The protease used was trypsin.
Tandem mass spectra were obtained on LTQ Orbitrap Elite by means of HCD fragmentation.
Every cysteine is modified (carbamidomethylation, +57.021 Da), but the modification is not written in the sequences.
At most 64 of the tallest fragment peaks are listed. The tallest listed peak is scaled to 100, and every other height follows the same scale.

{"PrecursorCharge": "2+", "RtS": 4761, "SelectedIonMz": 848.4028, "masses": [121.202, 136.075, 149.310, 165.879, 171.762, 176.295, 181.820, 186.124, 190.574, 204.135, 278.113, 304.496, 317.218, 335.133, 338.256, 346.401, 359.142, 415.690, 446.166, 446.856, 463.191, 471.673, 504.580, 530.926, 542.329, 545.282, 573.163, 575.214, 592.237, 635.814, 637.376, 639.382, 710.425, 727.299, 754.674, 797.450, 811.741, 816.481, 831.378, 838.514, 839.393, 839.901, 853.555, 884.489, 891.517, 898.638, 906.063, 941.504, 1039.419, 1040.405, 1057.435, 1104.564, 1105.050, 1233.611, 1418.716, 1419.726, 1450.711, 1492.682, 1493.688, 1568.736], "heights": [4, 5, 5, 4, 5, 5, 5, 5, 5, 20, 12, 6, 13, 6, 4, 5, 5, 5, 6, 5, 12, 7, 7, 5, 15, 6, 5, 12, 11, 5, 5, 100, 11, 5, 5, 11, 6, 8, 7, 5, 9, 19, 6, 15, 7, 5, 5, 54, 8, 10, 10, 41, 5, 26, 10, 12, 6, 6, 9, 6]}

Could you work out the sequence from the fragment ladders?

Precursor m/z 848.4028, charge 2+, neutral mass 1694.791 Da.

y series | from C-terminus | start H2O + H+ (19.018):
y2 204.135: +185.117 = a gap, perhaps G + K
y3 317.218: +113.083 = L/I
y5 542.329: +225.111 = a gap, perhaps P + Q
y6 639.382: +97.053 = P
y7 710.425: +71.043 = A
y8 797.450: +87.025 = S
y9 884.489: +87.039 = S
y10 941.504: +57.015 = G
y11 1104.564: +163.060 = Y
y12 1233.611: +129.047 = E
Subtracting the last y ion from MH+: 462.19 = a gap, not read here

b-ion series, N-terminus onward, starting at 1.007 (a proton):
b2 278.113: +277.106 = a gap, perhaps N + Y
b3 335.133: +57.020 = G
b4 463.191: +128.058 = Q
b5 592.237: +129.046 = E
b ion 1057.435: +465.198 = a gap, not read here
b ion 1492.682: +435.247 = a gap, not read here
The gap from the last b ion to the whole peptide (MH+, less water) is 185.11, which corresponds to a gap, perhaps G + K

So far the sequence reads [277.106]GQEYGSSAP[225.111]L[185.117], with masses in place of the unread parts. L is written for L/I.

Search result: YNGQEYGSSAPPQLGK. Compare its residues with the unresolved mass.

- YN: calculated 277.106, observed 277.106
- PQ: calculated 225.111, observed 225.111
- GK: calculated 185.116, observed 185.117
Peptide mass: 1694.790 Da (calculated).

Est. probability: 0.99
Ions assigned:
Imm-Y	136.075
y2-H2O	186.124
y2	204.135
b2	278.113
y3	317.218
b3	335.133
b4-NH3	446.166
b4	463.191
y5	542.329
b5-NH3	575.214
b5	592.237
y6	639.382
y7	710.425
y8	797.450
precursor-H2O++	839.393
precursor-NH3++	839.901
y9	884.489
y10	941.504
b10-H2O	1039.419
b10-NH3	1040.405
b10	1057.435
y11	1104.564
y12	1233.611
b14	1492.682
b14 isotope	1493.688